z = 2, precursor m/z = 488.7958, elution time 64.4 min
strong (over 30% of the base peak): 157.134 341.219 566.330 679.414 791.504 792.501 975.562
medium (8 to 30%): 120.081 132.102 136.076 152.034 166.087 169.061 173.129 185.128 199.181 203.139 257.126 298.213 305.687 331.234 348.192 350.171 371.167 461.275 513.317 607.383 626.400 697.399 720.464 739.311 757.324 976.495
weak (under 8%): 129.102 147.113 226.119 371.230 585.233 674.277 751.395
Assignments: 147.11 y1 +K | 331.23 y3 +IA | 607.38 y5 +YI | 720.46 y6 +L | 791.50 y7 +A | 257.13 b3 +GQA | 129.10 y1-H2O | 169.06 b2-NH3 | 136.08 imm Y
Putative peptide: GQALYIIAK - almost certain
Mods: none
Calculated monoisotopic mass: 975.5753 Da
Cleavages seen: 5 of 8
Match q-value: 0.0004
Protein: Phosphorylase b kinase regulatory subunit beta (PHKB, Q93100)
Protein positions: 444-452
Neutral mass: 975.577 Da
Order not shown by the fragments: G1-Q2, Y5-I6, I7-A8

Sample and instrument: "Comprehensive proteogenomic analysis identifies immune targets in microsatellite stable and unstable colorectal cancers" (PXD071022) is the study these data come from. The material is from Homo sapiens. Recorded for this sample: material: primary tumor tissue (colon); clinical group: colorectal adenocarcinoma; extract: HLA class I peptides (W6/32 immunoprecipitation). The peptides went into the measurement without being digested by a protease. Spectra were acquired on Orbitrap Ascend.